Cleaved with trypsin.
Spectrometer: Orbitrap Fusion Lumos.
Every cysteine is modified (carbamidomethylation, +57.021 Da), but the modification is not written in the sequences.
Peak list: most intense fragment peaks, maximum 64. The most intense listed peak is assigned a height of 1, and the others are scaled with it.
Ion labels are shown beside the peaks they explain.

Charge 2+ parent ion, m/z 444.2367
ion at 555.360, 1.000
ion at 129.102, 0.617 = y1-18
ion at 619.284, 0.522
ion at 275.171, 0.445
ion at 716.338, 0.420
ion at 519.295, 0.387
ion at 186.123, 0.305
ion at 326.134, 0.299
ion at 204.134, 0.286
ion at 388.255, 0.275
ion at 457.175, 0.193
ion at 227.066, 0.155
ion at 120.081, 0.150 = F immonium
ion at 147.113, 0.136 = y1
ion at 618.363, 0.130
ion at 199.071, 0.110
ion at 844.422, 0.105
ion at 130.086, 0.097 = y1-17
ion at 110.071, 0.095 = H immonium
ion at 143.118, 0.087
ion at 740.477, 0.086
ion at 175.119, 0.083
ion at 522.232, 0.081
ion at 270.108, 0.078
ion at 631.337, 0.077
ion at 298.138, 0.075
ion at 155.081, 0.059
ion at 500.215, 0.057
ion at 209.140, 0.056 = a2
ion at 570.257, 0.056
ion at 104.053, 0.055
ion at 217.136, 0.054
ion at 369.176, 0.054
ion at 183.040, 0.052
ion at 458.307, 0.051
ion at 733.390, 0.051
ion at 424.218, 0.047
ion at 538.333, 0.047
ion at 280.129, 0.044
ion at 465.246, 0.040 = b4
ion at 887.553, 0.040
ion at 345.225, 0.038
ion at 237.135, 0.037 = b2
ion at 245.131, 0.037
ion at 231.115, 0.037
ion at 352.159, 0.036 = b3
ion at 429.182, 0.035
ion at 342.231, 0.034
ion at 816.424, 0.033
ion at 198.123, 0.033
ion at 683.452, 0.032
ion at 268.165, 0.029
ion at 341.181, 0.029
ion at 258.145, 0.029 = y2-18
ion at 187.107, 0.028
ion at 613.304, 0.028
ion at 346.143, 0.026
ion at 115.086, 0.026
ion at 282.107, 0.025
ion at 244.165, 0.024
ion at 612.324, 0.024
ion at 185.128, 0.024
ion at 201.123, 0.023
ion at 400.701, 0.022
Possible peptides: {"HVDIFEK": "85%"}
PTMs: none
Error: +4.5 ppm
Share of listed intensity explained: 17%
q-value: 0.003
Stretches of unproven order: H1-V2, F5-E6